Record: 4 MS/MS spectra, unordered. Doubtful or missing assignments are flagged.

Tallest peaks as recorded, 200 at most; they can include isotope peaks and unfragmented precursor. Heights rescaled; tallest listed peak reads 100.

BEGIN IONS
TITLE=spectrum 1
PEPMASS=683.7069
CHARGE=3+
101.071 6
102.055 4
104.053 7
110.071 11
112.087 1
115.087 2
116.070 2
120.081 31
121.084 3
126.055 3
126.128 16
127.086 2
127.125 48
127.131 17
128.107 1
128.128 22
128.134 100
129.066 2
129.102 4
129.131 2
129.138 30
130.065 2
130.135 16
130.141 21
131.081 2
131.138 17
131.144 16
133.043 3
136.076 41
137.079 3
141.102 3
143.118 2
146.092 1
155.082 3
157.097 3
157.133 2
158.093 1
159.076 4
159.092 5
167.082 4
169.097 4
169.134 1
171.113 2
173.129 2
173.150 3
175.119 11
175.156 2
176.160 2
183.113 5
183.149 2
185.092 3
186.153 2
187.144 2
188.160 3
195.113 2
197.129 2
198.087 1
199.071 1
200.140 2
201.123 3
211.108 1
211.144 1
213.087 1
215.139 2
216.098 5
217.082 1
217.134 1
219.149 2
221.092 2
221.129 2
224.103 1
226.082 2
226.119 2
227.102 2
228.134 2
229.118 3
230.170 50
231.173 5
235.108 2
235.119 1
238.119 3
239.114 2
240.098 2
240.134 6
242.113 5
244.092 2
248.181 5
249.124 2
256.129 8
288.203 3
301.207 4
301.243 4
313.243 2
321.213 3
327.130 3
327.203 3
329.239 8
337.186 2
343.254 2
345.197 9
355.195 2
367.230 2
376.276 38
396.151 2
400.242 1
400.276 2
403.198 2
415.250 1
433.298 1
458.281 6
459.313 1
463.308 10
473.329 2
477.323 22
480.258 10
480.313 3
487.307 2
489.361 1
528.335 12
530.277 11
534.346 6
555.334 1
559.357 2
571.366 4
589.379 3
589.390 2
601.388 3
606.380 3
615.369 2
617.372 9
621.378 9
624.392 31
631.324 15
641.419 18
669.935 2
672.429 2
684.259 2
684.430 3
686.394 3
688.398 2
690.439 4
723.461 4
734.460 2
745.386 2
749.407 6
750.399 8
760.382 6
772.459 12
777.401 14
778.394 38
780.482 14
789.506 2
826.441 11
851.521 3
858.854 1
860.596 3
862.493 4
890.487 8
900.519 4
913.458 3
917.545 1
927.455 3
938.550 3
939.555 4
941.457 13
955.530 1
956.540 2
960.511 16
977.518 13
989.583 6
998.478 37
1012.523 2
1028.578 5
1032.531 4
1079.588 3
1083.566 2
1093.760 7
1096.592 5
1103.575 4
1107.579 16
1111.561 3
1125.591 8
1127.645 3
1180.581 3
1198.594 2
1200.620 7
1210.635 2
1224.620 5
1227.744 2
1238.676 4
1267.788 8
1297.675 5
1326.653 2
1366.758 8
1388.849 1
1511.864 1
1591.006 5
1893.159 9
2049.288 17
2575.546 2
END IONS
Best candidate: (+229.16)-ANN(+0.98)TFYGLSAGVFTK(+229.16) 0.60; or (+229.16)-AN(+0.98)NTFYGLSAGVFTK(+229.16) 0.35
Positional isomers that this scan does not fully resolve.
Interpreted peaks (best match):
mz,ion
120.081,Imm-F
121.084,Imm-F M+1
126.128,tag reporter
127.125,tag reporter
127.131,tag reporter
128.128,tag reporter
128.134,tag reporter
129.131,tag reporter
129.138,tag reporter
130.135,tag reporter
130.141,tag reporter
131.138,tag reporter
131.144,tag reporter
136.076,Imm-Y
137.079,Imm-Y M+1
198.087,internal-SAG-H2O
216.098,internal-SAG
228.134,internal-AGV
230.170,cleaved tag
231.173,cleaved tag M+1
301.207,b1
376.276,y1
415.250,b2
459.313,y2-H2O
477.323,y2
530.277,b3
606.380,y3-H2O
624.392,y3
631.324,b4
723.461,y4
750.399,a5
760.382,b5-H2O
778.394,b5
780.482,y5
851.521,y6
913.458,a6
938.550,y7
941.457,b6
998.478,b7
1083.566,a8
1111.561,b8
1180.581,b9-H2O
1198.594,b9
1326.653,b11

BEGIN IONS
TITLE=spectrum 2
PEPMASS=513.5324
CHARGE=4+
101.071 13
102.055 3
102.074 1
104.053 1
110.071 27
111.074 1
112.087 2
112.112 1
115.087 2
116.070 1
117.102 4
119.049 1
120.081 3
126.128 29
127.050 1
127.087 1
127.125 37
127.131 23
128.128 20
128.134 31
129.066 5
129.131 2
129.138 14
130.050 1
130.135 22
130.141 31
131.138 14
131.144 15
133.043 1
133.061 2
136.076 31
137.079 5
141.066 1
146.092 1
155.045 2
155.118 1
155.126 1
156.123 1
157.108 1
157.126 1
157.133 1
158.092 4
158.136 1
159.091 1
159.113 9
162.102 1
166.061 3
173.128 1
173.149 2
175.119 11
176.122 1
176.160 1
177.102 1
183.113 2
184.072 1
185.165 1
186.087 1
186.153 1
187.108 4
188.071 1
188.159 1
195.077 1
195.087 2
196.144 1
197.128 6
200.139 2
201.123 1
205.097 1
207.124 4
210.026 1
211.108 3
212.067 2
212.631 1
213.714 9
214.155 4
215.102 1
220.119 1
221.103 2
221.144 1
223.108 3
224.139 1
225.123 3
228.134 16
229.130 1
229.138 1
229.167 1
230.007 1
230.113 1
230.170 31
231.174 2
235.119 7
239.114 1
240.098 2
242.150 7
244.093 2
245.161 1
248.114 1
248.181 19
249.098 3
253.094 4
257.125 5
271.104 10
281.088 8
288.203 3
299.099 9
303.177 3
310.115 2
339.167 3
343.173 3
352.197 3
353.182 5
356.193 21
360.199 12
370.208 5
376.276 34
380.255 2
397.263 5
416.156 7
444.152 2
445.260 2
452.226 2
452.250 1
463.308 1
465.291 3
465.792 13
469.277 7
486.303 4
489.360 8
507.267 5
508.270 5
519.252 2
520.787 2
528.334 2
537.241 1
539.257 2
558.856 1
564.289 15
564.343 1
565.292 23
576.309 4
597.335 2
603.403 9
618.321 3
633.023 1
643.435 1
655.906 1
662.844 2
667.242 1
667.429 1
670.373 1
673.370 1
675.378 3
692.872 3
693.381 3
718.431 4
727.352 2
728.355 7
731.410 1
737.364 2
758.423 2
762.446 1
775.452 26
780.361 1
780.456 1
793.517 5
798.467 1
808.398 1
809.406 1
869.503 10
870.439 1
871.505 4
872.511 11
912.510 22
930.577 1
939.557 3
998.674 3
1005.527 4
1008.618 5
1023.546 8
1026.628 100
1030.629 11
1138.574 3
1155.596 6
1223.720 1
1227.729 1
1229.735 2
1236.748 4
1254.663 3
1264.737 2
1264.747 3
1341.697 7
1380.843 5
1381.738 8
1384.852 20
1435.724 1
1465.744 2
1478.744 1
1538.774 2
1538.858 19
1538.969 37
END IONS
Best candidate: VQQLQISVDQHGDNLK(+229.16) 0.99
Interpreted peaks:
mz,ion
101.071,Imm-Q
102.074,Imm-Q M+1
110.071,Imm-H
111.074,Imm-H M+1
126.128,tag reporter
127.125,tag reporter
127.131,tag reporter
128.128,tag reporter
128.134,tag reporter
129.131,tag reporter
129.138,tag reporter
130.135,tag reporter
130.141,tag reporter
131.138,tag reporter
131.144,tag reporter
200.139,a2
211.108,b2-NH3
228.134,b2
229.138,b2 M+1
230.170,cleaved tag
231.174,cleaved tag M+1
310.115,internal-HGD
339.167,b3-NH3
356.193,b3
370.208,internal-QQL
376.276,y1
452.250,b4-NH3
469.277,b4
489.360,y2
520.787,y7²⁺
597.335,b5
603.403,y3
662.844,y10-NH3²⁺
718.431,y4
758.423,y5-NH3
775.452,y5
912.510,y6
1023.546,y7-NH3
1138.574,y8-NH3
1155.596,y8
1254.663,y9
1341.697,y10

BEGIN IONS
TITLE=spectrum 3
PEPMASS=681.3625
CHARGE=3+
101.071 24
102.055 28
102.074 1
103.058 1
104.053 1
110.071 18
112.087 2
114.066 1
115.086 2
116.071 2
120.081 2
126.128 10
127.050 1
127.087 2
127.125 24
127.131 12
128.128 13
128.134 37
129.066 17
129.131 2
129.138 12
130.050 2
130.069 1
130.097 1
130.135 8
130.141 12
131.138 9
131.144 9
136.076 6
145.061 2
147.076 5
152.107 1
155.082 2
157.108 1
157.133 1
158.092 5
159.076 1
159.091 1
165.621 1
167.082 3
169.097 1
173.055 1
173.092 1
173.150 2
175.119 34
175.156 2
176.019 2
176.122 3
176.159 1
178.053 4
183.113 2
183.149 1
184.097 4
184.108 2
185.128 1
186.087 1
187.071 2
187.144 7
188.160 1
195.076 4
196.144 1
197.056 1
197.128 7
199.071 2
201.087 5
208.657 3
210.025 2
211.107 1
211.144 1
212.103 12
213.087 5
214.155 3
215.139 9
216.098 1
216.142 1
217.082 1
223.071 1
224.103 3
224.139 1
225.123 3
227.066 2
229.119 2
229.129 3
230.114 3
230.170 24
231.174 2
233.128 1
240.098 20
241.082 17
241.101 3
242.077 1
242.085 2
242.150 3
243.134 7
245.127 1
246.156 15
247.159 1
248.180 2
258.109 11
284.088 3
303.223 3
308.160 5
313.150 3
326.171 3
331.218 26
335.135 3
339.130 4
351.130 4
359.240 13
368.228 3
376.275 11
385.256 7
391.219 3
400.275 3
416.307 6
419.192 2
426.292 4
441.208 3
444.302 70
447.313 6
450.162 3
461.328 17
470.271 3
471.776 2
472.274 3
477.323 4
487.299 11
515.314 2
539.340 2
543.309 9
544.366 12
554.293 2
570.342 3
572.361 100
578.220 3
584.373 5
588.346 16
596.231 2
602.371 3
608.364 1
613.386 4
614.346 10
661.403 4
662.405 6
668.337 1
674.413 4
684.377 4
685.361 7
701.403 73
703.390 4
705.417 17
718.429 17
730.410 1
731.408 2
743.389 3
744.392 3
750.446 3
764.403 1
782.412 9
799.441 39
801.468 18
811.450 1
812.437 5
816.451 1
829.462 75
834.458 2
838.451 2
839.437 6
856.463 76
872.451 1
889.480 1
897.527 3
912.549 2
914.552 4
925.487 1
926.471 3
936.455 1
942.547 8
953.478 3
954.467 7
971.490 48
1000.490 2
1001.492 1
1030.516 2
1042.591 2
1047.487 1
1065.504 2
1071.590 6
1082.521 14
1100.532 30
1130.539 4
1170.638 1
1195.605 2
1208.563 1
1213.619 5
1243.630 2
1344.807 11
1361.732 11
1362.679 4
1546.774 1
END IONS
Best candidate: (+229.16)-TLQEQLEN(+0.98)GPNTQLAR 0.99
Interpreted peaks:
mz,ion
101.071,Imm-Q
102.055,Imm-E
102.074,Imm-Q M+1
103.058,Imm-E M+1
112.087,Imm-R-NH3
126.128,tag reporter
127.087,internal-GP-CO
127.125,tag reporter
127.131,tag reporter
128.128,tag reporter
128.134,tag reporter
129.131,tag reporter
129.138,tag reporter
130.135,tag reporter
130.141,tag reporter
131.138,tag reporter
131.144,tag reporter
145.061,internal-N(+0.98)G-CO
155.082,internal-GP
157.108,y1-H2O
157.133,internal-LA-CO
158.092,y1-NH3
173.055,internal-N(+0.98)G
175.119,y1
176.122,y1 M+1
184.108,internal-PN-CO
185.128,internal-LA
212.103,internal-PN
214.155,internal-LQ-CO
215.139,internal-LE-CO
216.098,internal-NT
216.142,internal-LE-CO M+1
225.123,internal-LE-H2O
229.129,y2-NH3
230.114,internal-TQ
230.170,cleaved tag
231.174,cleaved tag M+1
240.098,internal-QE-H2O
241.101,internal-QE-H2O M+1
242.150,internal-LQ
243.134,internal-LE
246.156,y2
247.159,y2 M+1
258.109,internal-QE
303.223,a1
313.150,internal-PNT
331.218,b1
359.240,y3
391.219,y7-H2O²⁺
416.307,a2
426.292,b2-H2O
441.208,internal-PNTQ
444.302,b2
470.271,y4-NH3
487.299,y4
544.366,a3
554.293,internal-PNTQL
572.361,b3
588.346,y5
684.377,b4-NH3
685.361,y6-NH3
701.403,b4
782.412,y7-NH3
799.441,y7
801.468,a5
811.450,b5-H2O
812.437,b5-NH3
829.462,b5
838.451,y8-H2O
839.437,y8-NH3
856.463,y8
914.552,a6
942.547,b6
953.478,y9-H2O
954.467,y9-NH3
971.490,y9
1071.590,b7
1082.521,y10-H2O
1100.532,y10
1195.605,y11-H2O
1213.619,y11
1243.630,b9

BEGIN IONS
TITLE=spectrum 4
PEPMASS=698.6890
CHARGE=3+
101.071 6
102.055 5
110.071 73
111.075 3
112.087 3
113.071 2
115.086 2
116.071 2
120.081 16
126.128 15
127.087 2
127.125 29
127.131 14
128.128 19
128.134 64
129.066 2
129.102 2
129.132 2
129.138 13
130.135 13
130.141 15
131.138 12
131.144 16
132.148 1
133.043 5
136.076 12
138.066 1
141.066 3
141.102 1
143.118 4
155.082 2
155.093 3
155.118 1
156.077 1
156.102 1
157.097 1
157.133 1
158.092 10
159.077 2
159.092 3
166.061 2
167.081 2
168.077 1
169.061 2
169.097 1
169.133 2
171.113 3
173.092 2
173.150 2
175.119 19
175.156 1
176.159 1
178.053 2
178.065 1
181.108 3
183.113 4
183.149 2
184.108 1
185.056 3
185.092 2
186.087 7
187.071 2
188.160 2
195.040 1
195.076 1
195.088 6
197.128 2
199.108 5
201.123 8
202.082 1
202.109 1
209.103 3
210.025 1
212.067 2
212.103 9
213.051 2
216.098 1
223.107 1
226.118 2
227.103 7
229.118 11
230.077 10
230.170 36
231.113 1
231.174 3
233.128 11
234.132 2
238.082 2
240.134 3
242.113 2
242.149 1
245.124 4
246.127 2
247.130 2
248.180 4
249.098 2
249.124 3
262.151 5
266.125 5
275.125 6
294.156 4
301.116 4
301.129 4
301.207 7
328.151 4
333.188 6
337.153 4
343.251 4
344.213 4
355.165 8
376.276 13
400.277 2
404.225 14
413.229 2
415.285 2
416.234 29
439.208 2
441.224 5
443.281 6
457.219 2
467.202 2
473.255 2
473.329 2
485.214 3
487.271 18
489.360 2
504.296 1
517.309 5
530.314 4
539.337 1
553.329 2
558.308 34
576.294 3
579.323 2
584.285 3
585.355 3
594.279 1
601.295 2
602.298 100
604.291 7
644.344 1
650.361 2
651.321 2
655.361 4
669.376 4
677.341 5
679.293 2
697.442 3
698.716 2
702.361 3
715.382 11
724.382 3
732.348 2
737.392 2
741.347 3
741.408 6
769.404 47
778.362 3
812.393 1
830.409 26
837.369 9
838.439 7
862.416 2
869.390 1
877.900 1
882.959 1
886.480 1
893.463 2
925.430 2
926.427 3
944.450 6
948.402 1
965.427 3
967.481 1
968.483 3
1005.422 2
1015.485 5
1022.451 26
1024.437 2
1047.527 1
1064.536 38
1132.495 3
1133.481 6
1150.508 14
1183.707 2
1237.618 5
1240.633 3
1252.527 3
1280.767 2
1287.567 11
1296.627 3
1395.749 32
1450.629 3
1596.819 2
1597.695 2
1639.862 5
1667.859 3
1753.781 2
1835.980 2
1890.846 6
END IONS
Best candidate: (+229.16)-NVDPNPYPETSAGFLSR with an M+1 precursor 0.99
Interpreted peaks:
mz,ion
102.055,Imm-E
112.087,Imm-R-NH3
120.081,Imm-F
126.128,tag reporter
127.125,tag reporter
127.131,tag reporter
128.128,tag reporter
128.134,tag reporter
129.132,tag reporter
129.138,tag reporter
130.135,tag reporter
130.141,tag reporter
131.138,tag reporter
131.144,tag reporter
132.148,tag reporter M+1
136.076,Imm-Y
158.092,y1-NH3
175.119,y1
216.098,internal-SAG
230.170,cleaved tag
231.174,cleaved tag M+1
245.124,y2-NH3
262.151,y2
328.151,internal-PET
344.213,b1
415.285,a2
443.281,b2
504.296,y4-H2O
530.314,a3
558.308,b3
579.323,y5
650.361,y6
655.361,b4
737.392,y7
741.408,a5
769.404,b5
838.439,y8
967.481,y9
968.483,y9 M+1
1064.536,y10

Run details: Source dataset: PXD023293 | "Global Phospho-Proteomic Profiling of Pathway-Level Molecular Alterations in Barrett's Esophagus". Material from Homo sapiens was analysed. The digesting enzyme was trypsin. Acquisition was done on Q Exactive HF-X. Note that fragments of known charge are reported as if singly charged.